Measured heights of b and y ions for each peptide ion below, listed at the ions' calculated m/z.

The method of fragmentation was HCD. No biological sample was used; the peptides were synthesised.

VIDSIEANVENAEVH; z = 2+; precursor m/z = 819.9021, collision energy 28
156.08 [23] (y1)
213.16 [45] (b2)
255.15 [16] (y2)
328.19 [35] (b3)
384.19 [13] (y3)
415.22 [57] (b4)
455.22 [13] (y4)
528.30 [10] (b5)
569.27 [26] (y5)
612.80 [2] (y11^2)
657.35 [9] (b6)
698.31 [43] (y6)
728.38 [7] (b7)
797.38 [27] (y7)
842.43 [5] (b8)
911.42 [48] (y8)
941.49 [8] (b9)
982.46 [67] (y9)
1111.50 [100] (y10)
1224.59 [18] (y11)
1255.62 [2] (b12)
1311.62 [16] (y12)
1426.64 [35] (y13)

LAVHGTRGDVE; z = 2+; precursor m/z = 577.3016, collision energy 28
148.06 [5] (y1)
185.13 [20] (b2)
247.13 [3] (y2)
284.20 [4] (b3)
368.22 [1] (b7^2)
421.26 [15] (b4)
435.71 [100] (y8^2)
454.24 [26] (b9^2)
478.28 [2] (b5)
485.24 [53] (y9^2)
503.78 [26] (b10^2)
520.76 [22] (y10^2)
575.28 [1] (y5)
676.33 [3] (y6)
733.35 [35] (y7)
870.41 [21] (y8)
907.47 [2] (b9)
969.47 [5] (y9)
1006.54 [1] (b10)

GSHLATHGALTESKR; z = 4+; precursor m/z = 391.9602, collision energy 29
145.06 [11] (b2)
175.12 [57] (y1)
195.63 [100] (y3^2)
282.12 [28] (b3)
303.21 [23] (y2)
310.67 [17] (y5^2)
333.52 [28] (y9^3)
352.68 [13] (b7^2)
367.21 [26] (y6^2)
381.19 [38] (b8^2)
390.25 [84] (y3)
390.88 [10] (y11^3)
392.53 [12] (b12^3)
395.20 [10] (b4)
416.71 [68] (b9^2)
428.57 [20] (y12^3)
431.24 [39] (y8^2)
466.24 [20] (b5)
473.25 [30] (b10^2)
474.26 [24] (y13^3)
499.77 [23] (y9^2)
519.29 [49] (y4)
523.77 [12] (b11^2)
550.30 [11] (y10^2)
567.29 [12] (b6)
585.81 [11] (y11^2)
620.34 [56] (y5)
733.42 [18] (y6)
832.41 [5] (b9)
861.48 [12] (y8)

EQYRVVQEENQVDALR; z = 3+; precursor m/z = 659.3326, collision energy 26
175.12 [12] (y1)
258.11 [19] (b2)
288.20 [8] (y2)
338.67 [1] (b5^2)
351.20 [2] (y6^2)
359.24 [24] (y3)
388.21 [1] (b6^2)
408.22 [8] (y7^2)
452.24 [8] (b7^2)
474.27 [100] (y4)
516.76 [16] (b8^2)
573.34 [99] (y5)
577.27 [7] (b4)
581.28 [10] (b9^2)
601.29 [2] (y10^2)
638.30 [10] (b10^2)
650.83 [14] (y11^2)
676.34 [14] (b5)
701.39 [43] (y6)
751.87 [2] (b12^2)
775.41 [41] (b6)
778.41 [7] (y13^2)
809.38 [2] (b13^2)
815.44 [76] (y7)
859.94 [33] (y14^2)
903.47 [25] (b7)
944.48 [23] (y8)
1032.51 [20] (b8)
1073.52 [26] (y9)
1161.55 [15] (b9)
1201.58 [6] (y10)
1275.60 [6] (b10)

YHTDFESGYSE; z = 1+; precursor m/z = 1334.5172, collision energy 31
235.09 [4] (y2)
301.13 [100] (b2)
398.16 [2] (y3)
402.18 [29] (b3)
517.20 [33] (b4)
542.21 [5] (y5)
664.27 [21] (b5)
671.25 [2] (y6)
793.32 [37] (b6)
818.32 [3] (y7)
880.35 [13] (b7)
937.37 [23] (b8)
1100.43 [27] (b9)
1171.45 [11] (y10)
1187.46 [10] (b10)

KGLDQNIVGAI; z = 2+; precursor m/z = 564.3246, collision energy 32
132.10 [100] (y1)
186.12 [2] (b2)
203.14 [35] (y2)
260.16 [20] (y3)
271.65 [1] (b5^2)
299.21 [3] (b3)
328.67 [12] (b6^2)
359.23 [9] (y4)
385.21 [19] (b7^2)
414.23 [8] (b4)
434.75 [7] (b8^2)
463.26 [8] (b9^2)
542.29 [9] (b5)
656.34 [56] (b6)
769.42 [73] (b7)
868.49 [43] (b8)
925.51 [51] (b9)
996.55 [28] (b10)

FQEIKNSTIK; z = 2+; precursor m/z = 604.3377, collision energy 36
147.11 [57] (y1)
260.20 [20] (y2)
276.13 [100] (b2)
361.24 [5] (y3)
405.18 [54] (b3)
448.28 [19] (y4)
530.80 [5] (y9^2)
562.32 [43] (y5)
690.41 [61] (y6)
803.50 [42] (y7)
932.54 [89] (y8)
948.48 [5] (b8)
1060.60 [4] (y9)

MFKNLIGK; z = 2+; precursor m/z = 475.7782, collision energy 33
147.11 [100] (y1)
204.13 [75] (y2)
317.22 [63] (y3)
336.72 [12] (y6^2)
410.26 [28] (y7^2)
430.30 [29] (y4)
544.35 [43] (y5)
634.34 [21] (b5)
672.44 [83] (y6)
747.42 [7] (b6)
804.44 [6] (b7)

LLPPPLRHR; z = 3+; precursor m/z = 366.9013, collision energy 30
175.12 [27] (y1)
227.18 [7] (b2)
312.18 [4] (y2)
339.71 [19] (y5^2)
388.24 [100] (y6^2)
436.76 [80] (y7^2)
678.42 [14] (y5)
775.47 [8] (y6)

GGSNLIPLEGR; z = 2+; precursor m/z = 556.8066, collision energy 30
175.12 [1] (y1)
202.08 [3] (b3)
232.14 [5] (y2)
316.13 [3] (b4)
361.18 [1] (y3)
429.21 [11] (b5)
542.29 [5] (b6)
571.32 [100] (y5)
684.40 [24] (y6)
797.49 [6] (y7)
911.53 [1] (y8)

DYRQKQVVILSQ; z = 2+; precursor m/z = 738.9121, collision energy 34
147.08 [100] (y1)
234.11 [79] (y2)
279.10 [3] (b2)
347.19 [11] (y3)
410.21 [16] (b6^2)
435.20 [9] (b3)
459.74 [24] (b7^2)
509.28 [20] (b8^2)
563.26 [8] (b4)
565.82 [23] (b9^2)
599.87 [8] (y10^2)
622.36 [4] (b10^2)
665.88 [4] (b11^2)
691.35 [11] (b5)
819.41 [15] (b6)
918.48 [17] (b7)
1017.55 [27] (b8)
1130.63 [28] (b9)
1243.72 [9] (b10)